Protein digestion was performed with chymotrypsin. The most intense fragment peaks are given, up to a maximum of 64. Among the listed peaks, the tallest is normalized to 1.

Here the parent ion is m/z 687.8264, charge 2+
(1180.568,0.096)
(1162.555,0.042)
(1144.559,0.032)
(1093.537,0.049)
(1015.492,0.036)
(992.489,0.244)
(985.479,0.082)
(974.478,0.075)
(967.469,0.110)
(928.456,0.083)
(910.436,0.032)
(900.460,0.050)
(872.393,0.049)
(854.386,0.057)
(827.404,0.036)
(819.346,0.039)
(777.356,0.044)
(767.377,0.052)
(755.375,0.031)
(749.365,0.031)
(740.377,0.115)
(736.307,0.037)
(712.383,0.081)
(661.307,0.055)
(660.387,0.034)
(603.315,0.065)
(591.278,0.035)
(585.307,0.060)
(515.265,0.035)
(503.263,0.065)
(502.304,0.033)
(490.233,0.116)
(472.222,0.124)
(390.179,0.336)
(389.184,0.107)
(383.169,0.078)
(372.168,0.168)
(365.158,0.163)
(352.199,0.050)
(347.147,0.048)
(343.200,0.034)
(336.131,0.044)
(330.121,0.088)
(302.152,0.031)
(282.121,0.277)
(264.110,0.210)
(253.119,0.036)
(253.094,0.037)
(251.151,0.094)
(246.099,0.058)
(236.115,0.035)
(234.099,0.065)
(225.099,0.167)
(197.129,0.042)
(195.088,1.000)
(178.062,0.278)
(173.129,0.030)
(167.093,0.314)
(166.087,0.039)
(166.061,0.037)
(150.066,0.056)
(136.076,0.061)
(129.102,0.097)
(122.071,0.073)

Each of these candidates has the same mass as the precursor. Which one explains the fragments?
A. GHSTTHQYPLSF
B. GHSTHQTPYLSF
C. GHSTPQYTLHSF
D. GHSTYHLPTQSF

The answer is C, GHSTPQYTLHSF. Matching the b and y ions to the spectrum gives 8 for A, 8 for B, 13 for C and 8 for D.

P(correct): 0.99
Explained peaks: imm. Y 136.076, y1 166.087, a2 167.093, b2 195.088, internal HS 225.099, internal LH 251.151, y2 253.119, b3-H2O 264.110, b3 282.121, internal TLH 352.199, b4-H2O 365.158, y3-H2O 372.168, b4 383.169, internal PQY 389.184, y3 390.179, internal TPQY 490.233, y4 503.263, internal YTLH 515.265, internal PQYTL 603.315, internal PQYTLH 740.377, y6-H2O 749.365, y6 767.377, b8-H2O 854.386, b8 872.393, b9-H2O 967.469, y8-H2O 974.478, b9 985.479, y8 992.489, y9 1093.537, y10-H2O 1162.555, y10 1180.568